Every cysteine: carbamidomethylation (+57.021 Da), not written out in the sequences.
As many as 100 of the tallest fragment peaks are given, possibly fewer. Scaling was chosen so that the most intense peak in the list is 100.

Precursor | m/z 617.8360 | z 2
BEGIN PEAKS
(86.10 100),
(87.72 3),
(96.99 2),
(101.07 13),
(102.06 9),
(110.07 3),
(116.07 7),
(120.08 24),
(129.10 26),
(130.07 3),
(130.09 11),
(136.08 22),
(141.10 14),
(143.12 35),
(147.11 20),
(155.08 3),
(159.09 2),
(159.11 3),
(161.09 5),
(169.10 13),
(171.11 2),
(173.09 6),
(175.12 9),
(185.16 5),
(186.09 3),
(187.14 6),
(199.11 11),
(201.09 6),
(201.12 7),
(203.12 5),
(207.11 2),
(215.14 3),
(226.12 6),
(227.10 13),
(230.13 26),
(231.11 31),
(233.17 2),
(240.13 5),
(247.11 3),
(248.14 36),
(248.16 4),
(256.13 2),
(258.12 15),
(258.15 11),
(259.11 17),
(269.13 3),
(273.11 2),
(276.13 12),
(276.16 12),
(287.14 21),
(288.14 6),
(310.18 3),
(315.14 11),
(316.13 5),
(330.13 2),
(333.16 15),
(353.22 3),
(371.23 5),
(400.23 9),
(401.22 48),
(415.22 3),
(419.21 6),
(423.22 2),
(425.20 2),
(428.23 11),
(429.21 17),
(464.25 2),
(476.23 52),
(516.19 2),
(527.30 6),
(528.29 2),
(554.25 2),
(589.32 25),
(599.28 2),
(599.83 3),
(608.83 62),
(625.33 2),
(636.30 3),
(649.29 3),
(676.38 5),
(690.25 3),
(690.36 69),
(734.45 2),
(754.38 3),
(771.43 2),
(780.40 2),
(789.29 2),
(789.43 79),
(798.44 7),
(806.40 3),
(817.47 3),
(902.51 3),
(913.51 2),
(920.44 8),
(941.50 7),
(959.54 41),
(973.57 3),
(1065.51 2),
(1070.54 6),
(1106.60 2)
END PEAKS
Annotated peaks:
86.10: imm(L/I)
101.07: a1
102.06: imm(E)
120.08: imm(F)
129.10: y1-H2O
130.09: y1-NH3
143.12: int. GI-CO
147.11: y1
171.11: int. GI
173.09: int. GE(+14.02)-CO
187.14: int. TI-CO
201.09: int. GE(+14.02)
201.12: int. VT
215.14: int. TI
248.14: a2
258.12: b2-H2O
258.15: y2-H2O
259.11: b2-NH3
273.11: int. E(+14.02)E
276.16: y2
315.14: b3-H2O
316.13: b3-NH3
330.13: int. GE(+14.02)E
333.16: b3
371.23: int. GIVT
415.22: int. TIGE(+14.02)
419.21: y3
428.23: b4-H2O
429.21: b4-NH3
476.23: y4
527.30: b5-H2O
528.29: b5-NH3
589.32: y5
608.83: prec-H2O++
690.36: y6
771.43: y7-H2O
789.43: y7
798.44: b8-H2O
902.51: y8
941.50: b9-H2O
959.54: b9
1070.54: b10-H2O
1106.60: y10
Sequence: QFGIVTIGE(+14.02)EK
Probability correct: 0.90
Mods: methylation on E9
Elemental formula: C56H91N13O18
Precursor mass error: -2.5 ppm
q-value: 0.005
Neutral mass: 1233.657 Da
Stretches of unproven order: F2-G3

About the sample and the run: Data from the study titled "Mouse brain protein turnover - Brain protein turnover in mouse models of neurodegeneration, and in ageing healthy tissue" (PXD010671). Source organism: Mus musculus. Sample details: medium: heavy lysine (13C6-lysine) diet. For digestion, trypsin was used. Note that the data were acquired on Q Exactive with HCD fragmentation.